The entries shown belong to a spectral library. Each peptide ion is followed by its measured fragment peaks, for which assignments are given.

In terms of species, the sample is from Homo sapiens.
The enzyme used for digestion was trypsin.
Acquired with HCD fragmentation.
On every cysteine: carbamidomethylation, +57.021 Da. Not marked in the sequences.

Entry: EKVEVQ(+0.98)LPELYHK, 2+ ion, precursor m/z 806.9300
110.072   11 imm H
129.102   58 y1-H2O
136.076   7 imm Y
222.123   12
229.119   13 int. VE
240.135   93 b2-H2O
246.283   6
258.145   28 b2
284.172   30 y2
301.131   8 int. YH
320.362   8
321.194   14
339.203   42 b3-H2O
340.192   7 b3-NH3
351.164   8
357.213   71 b3
433.246   10
447.237   28 y3
468.247   27 b4-H2O
475.250   7
486.258   15 b4
560.321   12 y4
567.311   13 b5-H2O
571.093   7
585.326   14 b5
612.308   10
670.643   8
786.417   100 y6
797.925   34 precursor-H2O++
827.440   13
899.501   26 y7
1028.536   67 y8
1102.471   11
1110.568   11
1127.611   57 y9
1154.717   9
1239.644   10 y10-NH3
1256.648   65 y10
1355.749   48
1356.726   37
How sure: almost certain, 99%